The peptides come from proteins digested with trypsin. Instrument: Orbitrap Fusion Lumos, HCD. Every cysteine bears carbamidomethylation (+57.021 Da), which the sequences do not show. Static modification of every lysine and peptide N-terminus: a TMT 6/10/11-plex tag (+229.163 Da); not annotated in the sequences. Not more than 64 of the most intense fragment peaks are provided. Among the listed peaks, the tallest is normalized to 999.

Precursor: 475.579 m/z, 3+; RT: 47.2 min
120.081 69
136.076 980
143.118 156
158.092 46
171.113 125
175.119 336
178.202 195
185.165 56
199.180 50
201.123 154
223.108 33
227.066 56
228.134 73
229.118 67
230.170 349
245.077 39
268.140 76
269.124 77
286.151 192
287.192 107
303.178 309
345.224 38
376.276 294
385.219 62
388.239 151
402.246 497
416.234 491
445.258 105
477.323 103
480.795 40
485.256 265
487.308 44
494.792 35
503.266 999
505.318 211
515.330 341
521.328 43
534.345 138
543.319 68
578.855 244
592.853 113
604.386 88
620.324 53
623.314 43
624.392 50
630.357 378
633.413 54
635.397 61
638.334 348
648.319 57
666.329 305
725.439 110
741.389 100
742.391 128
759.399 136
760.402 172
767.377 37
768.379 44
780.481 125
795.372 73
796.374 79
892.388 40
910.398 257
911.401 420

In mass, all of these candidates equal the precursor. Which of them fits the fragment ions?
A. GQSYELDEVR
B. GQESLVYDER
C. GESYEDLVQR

Answer: C

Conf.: 99%
Annotated peaks:
b3+	503.266
immonium Y	136.076
y3+	402.246
b2+	416.234
y5+	630.357
whole tag	230.170
a4+	638.334
y4+	515.330
y1+	175.119
y2+	303.178
b4+	666.329
b3-H2O+	485.256
b6+	910.398
y2-NH3+	286.151
int(DL-CO)	201.123
a2+	388.239
y6+	759.399
b1+	287.192
y6-H2O+	741.389
b5+	795.372
int(VQ)	228.134
int(DL)	229.118
y3-NH3+	385.219
b4-H2O+	648.319
int(ED-H2O)	227.066
y1-NH3+	158.092
b6-H2O+	892.388
int(ED)	245.077
a5+	767.377